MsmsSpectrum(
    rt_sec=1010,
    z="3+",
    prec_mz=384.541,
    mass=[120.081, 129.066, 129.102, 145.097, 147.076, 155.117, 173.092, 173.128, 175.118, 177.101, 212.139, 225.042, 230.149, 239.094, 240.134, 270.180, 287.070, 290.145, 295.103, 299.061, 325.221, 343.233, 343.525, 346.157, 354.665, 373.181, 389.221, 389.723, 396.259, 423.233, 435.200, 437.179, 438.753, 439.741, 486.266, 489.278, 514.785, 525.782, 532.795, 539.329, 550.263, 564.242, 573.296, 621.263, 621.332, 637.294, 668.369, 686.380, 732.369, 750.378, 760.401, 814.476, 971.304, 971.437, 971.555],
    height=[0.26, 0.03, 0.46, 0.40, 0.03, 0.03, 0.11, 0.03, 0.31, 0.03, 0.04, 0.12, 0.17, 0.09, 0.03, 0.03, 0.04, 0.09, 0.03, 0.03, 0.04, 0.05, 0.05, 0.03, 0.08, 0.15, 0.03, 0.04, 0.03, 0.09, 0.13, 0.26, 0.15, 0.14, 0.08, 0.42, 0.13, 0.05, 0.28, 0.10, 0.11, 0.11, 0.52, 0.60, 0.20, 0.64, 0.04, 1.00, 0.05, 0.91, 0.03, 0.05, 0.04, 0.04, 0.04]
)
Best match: TATKLSIM[+15.9949]DR
Assignment confidence: confident, 99%
Competing matches: n/a
Modified residues: oxidation on M8
Formula: C47H86N14O17S
Matched intensity: 55%
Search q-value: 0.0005
Protein: Pyruvate-flavodoxin oxidoreductase 2 (SS50377_18347, K7R5F6)
Protein positions: 314-323
Precursor neutral mass: 1150.601 Da
Order not fixed by the main ion series: none
Identified fragments: 145.10 a2; 173.09 b2; 175.12 y1; 290.15 y2; 325.22 internal-TKL-H2O; 343.23 internal-TKL; 373.18 y3-CH4SO; 437.18 y3; 439.74 y7++; 486.27 y4-CH4SO; 525.78 y9++; 550.26 y4; 573.30 y5-CH4SO; 637.29 y5; 686.38 y6-CH4SO; 732.37 y6-H2O; 750.38 y6; 814.48 y7-CH4SO

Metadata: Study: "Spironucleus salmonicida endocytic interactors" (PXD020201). Source organism: Spironucleus salmonicida. Sample conditions: extract: native anti-HA co-immunoprecipitation eluate. Protease used: trypsin. The instrument in this experiment was Orbitrap Fusion Lumos.